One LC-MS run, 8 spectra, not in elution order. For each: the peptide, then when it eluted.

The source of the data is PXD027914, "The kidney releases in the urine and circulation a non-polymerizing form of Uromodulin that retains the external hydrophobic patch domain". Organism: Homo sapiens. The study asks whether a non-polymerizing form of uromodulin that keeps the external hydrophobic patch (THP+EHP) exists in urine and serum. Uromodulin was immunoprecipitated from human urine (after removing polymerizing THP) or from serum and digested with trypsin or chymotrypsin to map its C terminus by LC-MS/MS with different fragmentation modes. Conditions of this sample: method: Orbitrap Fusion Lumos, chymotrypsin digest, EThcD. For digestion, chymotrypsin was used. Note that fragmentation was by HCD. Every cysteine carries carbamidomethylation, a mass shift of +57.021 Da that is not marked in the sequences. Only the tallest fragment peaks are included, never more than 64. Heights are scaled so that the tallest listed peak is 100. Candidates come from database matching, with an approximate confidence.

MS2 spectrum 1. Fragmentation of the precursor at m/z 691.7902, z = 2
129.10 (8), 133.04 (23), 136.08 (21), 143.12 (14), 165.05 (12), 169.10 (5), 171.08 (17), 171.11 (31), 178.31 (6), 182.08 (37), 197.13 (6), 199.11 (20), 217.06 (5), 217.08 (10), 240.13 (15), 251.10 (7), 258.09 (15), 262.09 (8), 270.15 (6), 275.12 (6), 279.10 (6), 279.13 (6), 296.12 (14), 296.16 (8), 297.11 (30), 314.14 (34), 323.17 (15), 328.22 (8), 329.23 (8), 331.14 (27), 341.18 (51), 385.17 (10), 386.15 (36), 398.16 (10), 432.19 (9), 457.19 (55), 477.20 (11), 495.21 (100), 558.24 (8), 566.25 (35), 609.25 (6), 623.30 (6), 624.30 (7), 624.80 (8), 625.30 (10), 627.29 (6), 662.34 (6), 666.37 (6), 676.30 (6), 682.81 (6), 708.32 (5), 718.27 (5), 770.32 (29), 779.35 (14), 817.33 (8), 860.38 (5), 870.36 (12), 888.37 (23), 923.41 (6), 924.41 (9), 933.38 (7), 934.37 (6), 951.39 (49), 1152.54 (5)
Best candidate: GLCTPCQAPTN(deam)Y [98%]
Assignments:
y4: 495.21
int. PCQA: 457.19
y8: 951.39
y1: 182.08
int. PCQ: 386.15
y5: 566.25
int. PTN(deam): 314.14
b2: 171.11
y2: 297.11
b3: 331.14
immonium C(cam): 133.04
b8: 888.37
immonium Y: 136.08
int. TP: 199.11
int. PC: 258.09
int. PTN(deam)-H2O: 296.12
a2: 143.12
b8-H2O: 870.36
y4-H2O: 477.20
int. APTN(deam): 385.17
y3: 398.16
int. TN(deam): 217.08
b4: 432.19
int. CT: 262.09
b7: 817.33
y8-H2O: 933.38
int. APT: 270.15
y2-H2O: 279.10
y8-NH3: 934.37
y6-H2O: 676.30
a8: 860.38
int. AP: 169.10
Recorded at 56.0 min

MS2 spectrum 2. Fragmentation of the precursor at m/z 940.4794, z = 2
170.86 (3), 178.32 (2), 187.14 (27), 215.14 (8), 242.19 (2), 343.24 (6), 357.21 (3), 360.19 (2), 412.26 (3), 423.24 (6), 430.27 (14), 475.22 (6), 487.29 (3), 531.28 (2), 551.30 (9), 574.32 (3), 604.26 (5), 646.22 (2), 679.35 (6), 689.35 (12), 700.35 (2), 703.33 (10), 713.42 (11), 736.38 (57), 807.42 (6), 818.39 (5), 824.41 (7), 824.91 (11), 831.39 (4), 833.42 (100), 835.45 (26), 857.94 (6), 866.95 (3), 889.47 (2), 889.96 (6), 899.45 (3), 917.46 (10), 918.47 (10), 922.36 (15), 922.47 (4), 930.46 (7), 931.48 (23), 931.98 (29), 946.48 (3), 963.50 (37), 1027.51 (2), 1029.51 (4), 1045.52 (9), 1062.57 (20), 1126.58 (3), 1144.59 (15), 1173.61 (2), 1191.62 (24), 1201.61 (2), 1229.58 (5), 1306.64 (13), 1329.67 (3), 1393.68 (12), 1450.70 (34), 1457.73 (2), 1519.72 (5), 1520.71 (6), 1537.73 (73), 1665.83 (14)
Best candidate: TIKSGSDEVQVGQQRTF [99%]
Assignments:
y15++: 833.42
y14: 1537.73
y6: 736.38
y8: 963.50
y13: 1450.70
p-NH3++: 931.98
a2: 187.14
y7: 835.45
y10: 1191.62
p-H2O++: 931.48
y9: 1062.57
b11: 1144.59
b4: 430.27
y15: 1665.83
y11: 1306.64
y12: 1393.68
b7: 689.35
y15-NH3++: 824.91
b9 iso1: 918.47
b9: 917.46
y4: 551.30
b10: 1045.52
b2: 215.14
y15-H2O++: 824.41
y16++: 889.96
y14-NH3: 1520.71
b16++: 857.94
y3: 423.24
y5: 679.35
b15++: 807.42
b3: 343.24
y14-H2O: 1519.72
b8: 818.39
b5: 487.29
b6: 574.32
y8-NH3: 946.48
b13: 1329.67
b4-H2O: 412.26
b11-H2O: 1126.58
b9-H2O: 899.45
a9: 889.47
int. IK: 242.19
b14: 1457.73
b10-H2O: 1027.51
b12: 1201.61
y10-H2O: 1173.61
int. KSGS: 360.19
Recorded at 31.0 min

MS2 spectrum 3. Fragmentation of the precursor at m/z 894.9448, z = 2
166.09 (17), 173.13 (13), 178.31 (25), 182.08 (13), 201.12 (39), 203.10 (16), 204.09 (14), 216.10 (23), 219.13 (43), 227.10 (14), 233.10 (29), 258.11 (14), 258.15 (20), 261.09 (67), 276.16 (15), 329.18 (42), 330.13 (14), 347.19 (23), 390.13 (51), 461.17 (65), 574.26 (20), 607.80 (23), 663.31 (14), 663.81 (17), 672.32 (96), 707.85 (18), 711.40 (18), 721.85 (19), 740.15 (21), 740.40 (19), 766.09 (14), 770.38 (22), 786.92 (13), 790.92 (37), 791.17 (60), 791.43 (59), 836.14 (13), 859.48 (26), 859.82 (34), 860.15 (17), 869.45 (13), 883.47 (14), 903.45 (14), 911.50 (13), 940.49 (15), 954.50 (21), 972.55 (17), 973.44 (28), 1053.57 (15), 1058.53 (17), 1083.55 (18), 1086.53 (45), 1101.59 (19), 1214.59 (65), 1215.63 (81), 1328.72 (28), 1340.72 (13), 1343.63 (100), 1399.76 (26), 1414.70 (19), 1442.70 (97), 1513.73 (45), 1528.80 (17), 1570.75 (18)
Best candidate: MEEAINERIQEVAGSL [99%]
Assignments:
b11: 1343.63
b12: 1442.70
b11++: 672.32
y11: 1215.63
b2: 261.09
b10: 1214.59
b4: 461.17
b3: 390.13
b13: 1513.73
b9: 1086.53
y2: 219.13
y4-H2O: 329.18
y2-H2O: 201.12
a2: 233.10
b8: 973.44
y12: 1328.72
y13: 1399.76
y4: 347.19
int. AGS: 216.10
b10++: 607.80
y3-H2O: 258.15
b5: 574.26
a12: 1414.70
y10: 1101.59
b12++: 721.85
b14: 1570.75
y9: 972.55
y14: 1528.80
a9: 1058.53
b11-NH3++: 663.81
y3: 276.16
int. QE: 258.11
b11-H2O++: 663.31
int. EEA: 330.13
Recorded at 111.3 min

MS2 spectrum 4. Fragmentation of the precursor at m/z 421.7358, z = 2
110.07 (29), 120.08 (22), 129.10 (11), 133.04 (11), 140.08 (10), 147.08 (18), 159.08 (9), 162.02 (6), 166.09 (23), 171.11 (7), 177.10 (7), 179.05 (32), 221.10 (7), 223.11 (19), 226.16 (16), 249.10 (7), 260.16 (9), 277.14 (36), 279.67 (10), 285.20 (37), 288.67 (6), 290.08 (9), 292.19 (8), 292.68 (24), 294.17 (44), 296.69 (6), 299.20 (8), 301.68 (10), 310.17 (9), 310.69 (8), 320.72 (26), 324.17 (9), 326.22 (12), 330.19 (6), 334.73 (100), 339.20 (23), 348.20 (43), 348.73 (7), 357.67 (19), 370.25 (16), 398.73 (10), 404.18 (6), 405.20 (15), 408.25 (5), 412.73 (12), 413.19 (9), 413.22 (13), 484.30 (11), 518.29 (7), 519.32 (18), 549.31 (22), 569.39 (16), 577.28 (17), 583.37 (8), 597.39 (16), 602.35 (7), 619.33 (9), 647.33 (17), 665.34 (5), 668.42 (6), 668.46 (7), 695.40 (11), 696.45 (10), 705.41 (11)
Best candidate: HRPKTGF [98%]
Assignments:
b2: 294.17
b2-NH3: 277.14
immonium H: 110.07
y1: 166.09
b6++: 339.20
y5: 549.31
immonium F: 120.08
y2: 223.11
b4: 519.32
p-NH3++: 413.22
p-H2O++: 412.73
y6: 705.41
b5-H2O++: 301.68
b4++: 260.16
b5++: 310.69
b5-H2O: 602.35
b6-H2O++: 330.19
Recorded at 2.3 min

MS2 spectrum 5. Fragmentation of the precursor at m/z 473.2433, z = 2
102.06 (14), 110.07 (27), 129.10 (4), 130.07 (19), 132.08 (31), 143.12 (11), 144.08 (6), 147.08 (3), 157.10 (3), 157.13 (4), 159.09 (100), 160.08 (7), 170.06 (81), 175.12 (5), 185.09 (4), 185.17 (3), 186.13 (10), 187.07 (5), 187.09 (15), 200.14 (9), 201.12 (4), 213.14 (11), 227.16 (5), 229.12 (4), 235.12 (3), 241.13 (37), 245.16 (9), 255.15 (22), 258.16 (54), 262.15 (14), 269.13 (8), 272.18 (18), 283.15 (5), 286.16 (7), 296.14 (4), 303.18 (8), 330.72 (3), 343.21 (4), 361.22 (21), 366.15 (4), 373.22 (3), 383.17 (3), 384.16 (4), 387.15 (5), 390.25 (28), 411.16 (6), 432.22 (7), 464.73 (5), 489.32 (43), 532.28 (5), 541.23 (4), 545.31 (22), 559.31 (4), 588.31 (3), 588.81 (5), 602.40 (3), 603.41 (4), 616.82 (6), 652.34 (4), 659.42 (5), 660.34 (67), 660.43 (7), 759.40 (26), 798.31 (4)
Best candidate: WVDLERQ [99%]
Assignments:
immonium W: 159.09
y5: 660.34
a2: 258.16
y6: 759.40
y4: 545.31
immonium E: 102.06
y2: 303.18
b2: 286.16
y3: 432.22
p-NH3++: 464.73
y1: 147.08
b3-H2O: 383.17
Recorded at 34.1 min

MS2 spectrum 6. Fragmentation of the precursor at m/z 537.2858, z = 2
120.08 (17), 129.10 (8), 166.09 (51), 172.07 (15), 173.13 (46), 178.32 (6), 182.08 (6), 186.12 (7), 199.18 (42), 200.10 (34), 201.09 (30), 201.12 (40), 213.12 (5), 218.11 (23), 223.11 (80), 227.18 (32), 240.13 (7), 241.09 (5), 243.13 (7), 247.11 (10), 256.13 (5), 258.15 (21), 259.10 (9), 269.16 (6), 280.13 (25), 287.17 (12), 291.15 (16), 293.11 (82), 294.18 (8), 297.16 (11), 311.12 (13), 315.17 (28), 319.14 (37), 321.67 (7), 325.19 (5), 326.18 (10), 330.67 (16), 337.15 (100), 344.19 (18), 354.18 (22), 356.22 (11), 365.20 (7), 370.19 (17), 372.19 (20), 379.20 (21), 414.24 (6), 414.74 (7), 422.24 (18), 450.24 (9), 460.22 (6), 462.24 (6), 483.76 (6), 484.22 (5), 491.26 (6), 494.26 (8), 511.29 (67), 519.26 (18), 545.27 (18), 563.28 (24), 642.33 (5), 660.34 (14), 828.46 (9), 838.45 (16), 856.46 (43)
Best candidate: GKEFTPPVQA [99%]
Assignments:
y5: 511.29
b8: 856.46
y2-H2O: 200.10
y2-NH3: 201.09
b3: 315.17
b5: 563.28
y2: 218.11
b7++: 379.20
b5-H2O: 545.27
int. PPVQ: 422.24
immonium F: 120.08
b7-H2O++: 370.19
b6++: 330.67
b8-H2O: 838.45
b6: 660.34
a3: 287.17
b3-H2O: 297.16
a8: 828.46
y5-NH3: 494.26
int. PPV: 294.18
b6-H2O++: 321.67
b2: 186.12
y4: 414.24
b4: 462.24
b9-H2O++: 483.76
b6-H2O: 642.33
int. PVQ: 325.19
Recorded at 33.4 min

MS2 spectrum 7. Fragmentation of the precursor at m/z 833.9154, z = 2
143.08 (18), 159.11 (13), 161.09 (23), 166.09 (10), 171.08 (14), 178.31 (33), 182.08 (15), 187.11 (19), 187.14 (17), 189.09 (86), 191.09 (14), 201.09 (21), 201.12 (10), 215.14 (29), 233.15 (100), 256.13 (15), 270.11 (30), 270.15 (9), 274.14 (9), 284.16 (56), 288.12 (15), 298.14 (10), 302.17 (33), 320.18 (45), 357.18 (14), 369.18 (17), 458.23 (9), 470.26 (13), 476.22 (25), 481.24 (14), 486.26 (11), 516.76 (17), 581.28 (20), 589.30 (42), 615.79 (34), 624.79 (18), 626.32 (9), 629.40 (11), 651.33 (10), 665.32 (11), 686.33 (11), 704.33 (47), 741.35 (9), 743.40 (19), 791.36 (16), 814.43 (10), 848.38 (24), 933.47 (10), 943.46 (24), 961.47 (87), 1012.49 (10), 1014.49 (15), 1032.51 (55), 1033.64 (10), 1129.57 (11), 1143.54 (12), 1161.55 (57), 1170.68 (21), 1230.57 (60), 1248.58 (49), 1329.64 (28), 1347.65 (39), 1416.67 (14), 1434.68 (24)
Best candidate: SMKELDSGLAESVSTL [99%]
Assignments:
y2: 233.15
b9: 961.47
int. ST: 189.09
b12-H2O: 1230.57
b11: 1161.55
b10: 1032.51
b12: 1248.58
b6: 704.33
y3: 320.18
b5: 589.30
b13: 1347.65
b12-H2O++: 615.79
y3-H2O: 302.17
int. AES-H2O: 270.11
y2-H2O: 215.14
b13-H2O: 1329.64
b4: 476.22
b14: 1434.68
b8: 848.38
b9-H2O: 943.46
int. ST-CO: 161.09
int. AE: 201.09
b11++: 581.28
int. SV: 187.11
b12++: 624.79
b10++: 516.76
b7: 791.36
int. SVS-H2O: 256.13
int. AES: 288.12
b10-H2O: 1014.49
b14-H2O: 1416.67
int. ST-H2O: 171.08
b9++: 481.24
a2: 191.09
int. SV-CO: 159.11
b11-H2O: 1143.54
b13-H2O++: 665.32
int. KELD: 486.26
a9: 933.47
int. SVS: 274.14
Recorded at 98.8 min

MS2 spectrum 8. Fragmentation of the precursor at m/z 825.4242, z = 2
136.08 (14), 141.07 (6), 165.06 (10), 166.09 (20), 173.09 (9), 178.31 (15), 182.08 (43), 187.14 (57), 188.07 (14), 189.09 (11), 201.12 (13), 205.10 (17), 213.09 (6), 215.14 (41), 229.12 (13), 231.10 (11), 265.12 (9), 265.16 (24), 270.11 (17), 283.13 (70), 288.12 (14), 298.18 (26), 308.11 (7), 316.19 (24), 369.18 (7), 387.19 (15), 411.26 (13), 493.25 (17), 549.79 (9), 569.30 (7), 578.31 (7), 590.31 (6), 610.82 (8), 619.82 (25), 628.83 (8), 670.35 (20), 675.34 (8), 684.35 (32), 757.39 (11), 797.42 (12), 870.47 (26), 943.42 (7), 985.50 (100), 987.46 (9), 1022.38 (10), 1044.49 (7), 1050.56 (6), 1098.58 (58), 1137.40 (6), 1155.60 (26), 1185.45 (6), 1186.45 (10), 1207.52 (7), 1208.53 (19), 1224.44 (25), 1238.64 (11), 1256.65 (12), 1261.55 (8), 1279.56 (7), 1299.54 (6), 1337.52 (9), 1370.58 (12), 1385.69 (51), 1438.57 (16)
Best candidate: STPRN(deam)LSLDIGTEVF [95%]
Assignments:
b9: 985.50
b10: 1098.58
b13: 1385.69
b13-H2O++: 684.35
b8: 870.47
b11: 1155.60
b12-H2O++: 619.82
y2: 265.16
b6: 670.35
y1: 166.09
int. GTE-H2O: 270.11
b9++: 493.25
int. DIGT: 387.19
int. GTE: 288.12
int. LS: 201.12
int. N(deam)L: 229.12
b12: 1256.65
b12-H2O: 1238.64
b7: 757.39
b2: 189.09
int. TE: 231.10
b10++: 549.79
b12++: 628.83
b11-H2O++: 569.30
b11++: 578.31
int. TE-H2O: 213.09
Recorded at 118.6 min